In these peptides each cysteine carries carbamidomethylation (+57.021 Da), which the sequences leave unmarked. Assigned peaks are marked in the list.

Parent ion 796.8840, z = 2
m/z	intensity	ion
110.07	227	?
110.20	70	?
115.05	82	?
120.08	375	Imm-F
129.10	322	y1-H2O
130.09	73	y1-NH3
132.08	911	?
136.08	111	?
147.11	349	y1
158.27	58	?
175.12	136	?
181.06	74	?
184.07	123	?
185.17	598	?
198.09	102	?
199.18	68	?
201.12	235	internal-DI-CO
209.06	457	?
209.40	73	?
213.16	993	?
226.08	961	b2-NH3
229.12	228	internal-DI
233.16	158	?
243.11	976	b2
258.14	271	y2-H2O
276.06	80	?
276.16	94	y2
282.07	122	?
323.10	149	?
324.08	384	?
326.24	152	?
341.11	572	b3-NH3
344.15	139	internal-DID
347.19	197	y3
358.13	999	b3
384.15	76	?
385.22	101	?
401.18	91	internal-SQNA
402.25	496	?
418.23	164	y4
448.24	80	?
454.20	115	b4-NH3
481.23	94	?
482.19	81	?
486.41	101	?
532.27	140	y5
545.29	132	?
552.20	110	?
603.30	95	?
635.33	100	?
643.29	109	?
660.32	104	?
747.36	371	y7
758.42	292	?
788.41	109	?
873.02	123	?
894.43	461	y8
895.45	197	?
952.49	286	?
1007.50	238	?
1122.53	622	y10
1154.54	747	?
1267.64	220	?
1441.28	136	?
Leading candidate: NQDIDLFSQNAAEK (0.99)
PTMs: none
Calculated monoisotopic mass: 1591.7478 Da
Mass error: +3.5 ppm
Matched intensity: 46%
Bond coverage: 10 of 13
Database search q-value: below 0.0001
Protein match: Modification methylase EcoRI (ecoRIM, A0A0B7GPN7)
Likely co-fragmented peptide: VLIISDGHGAIDNLR [z=2] - y1 175.12, b2 213.16, b3 326.24, y3 402.25, y7 758.42, y9 952.49, y12 1267.64

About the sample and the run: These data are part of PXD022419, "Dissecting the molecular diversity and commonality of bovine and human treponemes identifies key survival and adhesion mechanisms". The sample: material: cell pellet. The digestion used trypsin. MS instrument: Q Exactive.